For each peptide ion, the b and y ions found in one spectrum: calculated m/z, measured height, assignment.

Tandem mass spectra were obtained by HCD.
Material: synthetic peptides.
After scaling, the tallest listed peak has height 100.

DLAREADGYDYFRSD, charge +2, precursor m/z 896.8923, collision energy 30
221.077, 3 y2 | 229.118, 9 b2 | 300.155, 3 b3 | 377.178, 3 y3 | 456.257, 6 b4 |
524.246, 4 y4 | 585.299, 3 b5 | 656.336, 9 b6 | 687.310, 63 y5 | 747.318, 3 y12++ |
771.363, 78 b7 | 782.837, 4 y13++ | 786.857, 19 b13++ | 802.337, 6 y6 | 830.374, 15 b14++ |
839.379, 100 y14++ | 991.448, 7 b9 | 1022.421, 69 y8 | 1106.475, 50 b10 | 1137.448, 6 y9 |
1208.485, 7 y10 | 1269.538, 7 b11 | 1337.528, 6 y11 | 1416.607, 3 b12

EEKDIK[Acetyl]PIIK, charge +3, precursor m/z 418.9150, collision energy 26
147.113, 8 y1 | 235.670, 15 y4++ | 260.197, 27 y2 | 320.723, 4 y5++ | 373.281, 6 y3 |
377.265, 2 y6++ | 470.334, 100 y4 | 498.826, 4 y8++ | 502.214, 3 b4 | 563.348, 1 y9++ |
640.439, 6 y5 | 868.550, 1 y7

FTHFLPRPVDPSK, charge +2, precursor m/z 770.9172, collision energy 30
147.113, 16 y1 | 234.145, 11 y2 | 331.198, 100 y3 | 386.182, 40 b3 | 446.225, 7 y4 |
533.251, 29 b4 | 605.822, 9 b10++ | 646.335, 17 b5 | 646.859, 57 y11++ | 697.383, 13 y12++ |
697.864, 17 b12++ | 743.388, 11 b6 | 895.500, 67 y8 | 1008.584, 36 y9 | 1095.610, 6 b9 |
1155.652, 48 y10 | 1210.637, 86 b10

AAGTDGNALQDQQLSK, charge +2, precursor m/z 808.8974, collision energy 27
143.081, 19 b2 | 147.113, 19 y1 | 200.103, 13 b3 | 234.145, 73 y2 | 301.151, 23 b4 |
347.229, 42 y3 | 416.178, 31 b5 | 473.199, 5 b6 | 475.287, 28 y4 | 587.242, 14 b7 |
601.312, 3 y11++ | 603.346, 35 y5 | 658.279, 26 b8 | 658.826, 4 y12++ | 709.350, 11 y13++ |
718.373, 78 y6 | 737.860, 32 y14++ | 771.363, 14 b9 | 773.379, 11 y15++ | 846.432, 100 y7 |
899.422, 8 b10 | 959.516, 98 y8 | 1014.449, 6 b11 | 1030.553, 61 y9 | 1142.507, 4 b12 |
1144.596, 22 y10 | 1201.617, 47 y11 | 1270.566, 4 b13 | 1316.644, 37 y12 | 1383.650, 5 b14 |
1417.692, 3 y13 | 1470.682, 2 b15 | 1474.713, 6 y14

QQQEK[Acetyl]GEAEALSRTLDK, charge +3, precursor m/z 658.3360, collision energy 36
147.113, 59 y1 | 257.124, 29 b2 | 262.140, 33 y2 | 385.183, 4 b3 | 416.748, 6 y7++ |
452.267, 27 y8++ | 476.271, 6 y4 | 516.788, 15 y9++ | 552.306, 45 y10++ | 616.828, 12 y11++ |
632.373, 14 y5 | 645.338, 97 y12++ | 684.331, 4 b5 | 719.405, 72 y6 | 730.391, 52 y13++ |
794.912, 20 y14++ | 832.489, 68 y7 | 858.942, 5 y15++ | 903.526, 100 y8 | 1032.568, 54 y9 |
1103.605, 45 y10 | 1232.648, 6 y11 | 1289.670, 36 y12

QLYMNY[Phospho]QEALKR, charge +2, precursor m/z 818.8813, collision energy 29
175.119, 55 y1 | 242.150, 58 b2 | 303.214, 33 y2 | 405.213, 50 b3 | 416.298, 30 y3 |
487.335, 39 y4 | 494.237, 5 y7++ | 536.254, 3 b4 | 551.258, 38 y8++ | 616.378, 27 y5 |
616.778, 74 y9++ | 650.297, 1 b5 | 698.310, 100 y10++ | 744.436, 44 y6 | 754.852, 15 y11++ |
893.326, 2 b6 | 987.466, 42 y7 | 1101.509, 82 y8 | 1221.465, 1 b9 | 1232.549, 73 y9 |
1395.613, 60 y10 | 1508.697, 2 y11

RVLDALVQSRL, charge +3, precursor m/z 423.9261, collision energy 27
132.102, 1 y1 | 252.150, 3 y4++ | 288.203, 1 y2 | 301.685, 7 y5++ | 369.261, 1 b3 |
375.235, 22 y3 | 484.288, 27 b4 | 503.294, 100 y4 | 555.325, 83 b5 | 557.335, 2 y10++ |
569.838, 2 b10++ | 602.362, 52 y5 | 668.409, 84 b6 | 715.446, 3 y6 | 767.477, 6 b7

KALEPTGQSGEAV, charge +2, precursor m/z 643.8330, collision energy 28
118.086, 26 y1 | 189.123, 100 y2 | 200.139, 6 b2 | 313.223, 21 b3 | 318.166, 4 y3 |
375.187, 5 y4 | 413.227, 3 b8++ | 442.266, 92 b4 | 456.743, 10 b9++ | 462.219, 9 y5 |
485.254, 12 b10++ | 539.319, 3 b5 | 549.775, 72 b11++ | 585.293, 60 b12++ | 590.278, 2 y6 |
640.366, 14 b6 | 647.299, 4 y7 | 697.388, 9 b7 | 748.347, 2 y8 | 825.446, 44 b8 |
845.400, 60 y9 | 912.479, 31 b9 | 969.500, 30 b10 | 974.443, 5 y10 | 1098.543, 98 b11 |
1169.580, 28 b12

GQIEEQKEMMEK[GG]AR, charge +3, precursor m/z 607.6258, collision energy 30
175.119, 7 y1 | 186.087, 92 b2 | 246.156, 9 y2 | 299.171, 9 b3 | 374.692, 4 y5++ |
428.214, 2 b4 | 440.212, 2 y6++ | 471.730, 2 b8++ | 488.294, 20 y3 | 557.257, 1 b5 |
568.781, 17 y8++ | 617.337, 33 y4 | 632.810, 11 y9++ | 685.315, 1 b6 | 697.332, 28 y10++ |
748.377, 37 y5 | 761.853, 85 y11++ | 813.410, 1 b7 | 818.395, 100 y12++ | 879.418, 25 y6 |
942.453, 6 b8 | 1008.460, 27 y7 | 1073.493, 4 b9 | 1136.555, 10 y8 | 1264.614, 2 y9